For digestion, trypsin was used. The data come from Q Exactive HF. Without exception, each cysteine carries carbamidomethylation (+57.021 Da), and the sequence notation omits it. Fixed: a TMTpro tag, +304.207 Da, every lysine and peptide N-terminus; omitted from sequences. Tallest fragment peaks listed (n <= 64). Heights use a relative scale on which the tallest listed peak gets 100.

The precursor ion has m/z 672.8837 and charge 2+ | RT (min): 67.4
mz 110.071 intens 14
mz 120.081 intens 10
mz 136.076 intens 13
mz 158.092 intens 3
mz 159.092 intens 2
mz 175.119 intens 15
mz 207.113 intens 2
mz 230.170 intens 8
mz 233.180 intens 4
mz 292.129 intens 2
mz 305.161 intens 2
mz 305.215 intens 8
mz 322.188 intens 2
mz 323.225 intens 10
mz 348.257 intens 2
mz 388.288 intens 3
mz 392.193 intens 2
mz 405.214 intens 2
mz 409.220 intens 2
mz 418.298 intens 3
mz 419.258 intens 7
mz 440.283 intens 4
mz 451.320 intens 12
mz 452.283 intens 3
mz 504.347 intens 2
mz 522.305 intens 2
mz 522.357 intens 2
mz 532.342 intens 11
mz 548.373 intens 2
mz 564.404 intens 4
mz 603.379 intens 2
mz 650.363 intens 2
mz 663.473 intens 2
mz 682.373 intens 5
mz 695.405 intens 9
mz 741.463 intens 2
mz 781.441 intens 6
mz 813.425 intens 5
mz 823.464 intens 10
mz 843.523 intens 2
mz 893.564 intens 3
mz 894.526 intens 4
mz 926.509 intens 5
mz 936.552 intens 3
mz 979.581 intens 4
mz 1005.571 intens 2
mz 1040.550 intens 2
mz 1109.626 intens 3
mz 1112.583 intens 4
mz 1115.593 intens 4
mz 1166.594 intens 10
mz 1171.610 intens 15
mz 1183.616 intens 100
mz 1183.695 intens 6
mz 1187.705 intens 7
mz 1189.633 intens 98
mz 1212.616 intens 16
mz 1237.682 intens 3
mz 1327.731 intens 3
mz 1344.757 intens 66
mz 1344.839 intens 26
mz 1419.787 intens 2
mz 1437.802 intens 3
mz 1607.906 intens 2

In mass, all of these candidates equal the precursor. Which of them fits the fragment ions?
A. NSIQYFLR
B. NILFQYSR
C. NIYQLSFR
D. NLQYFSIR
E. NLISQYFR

NIYQLSFR, candidate C. Series b and y, matched ions: 3 for A, 5 for B, 12 for C, 7 for D and 6 for E.

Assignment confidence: high, 99%
Explained peaks:
120.081: imm F
136.076: imm Y
158.092: y1-NH3
175.119: y1
305.161: y2-NH3
305.215: tag ion
322.188: y2
392.193: y3-NH3
409.220: y3
419.258: b1
504.347: a2
522.305: y4
532.342: b2
650.363: y5
695.405: b3
813.425: y6
823.464: b4
926.509: y7
936.552: b5
1005.571: b6-H2O
1344.757: parent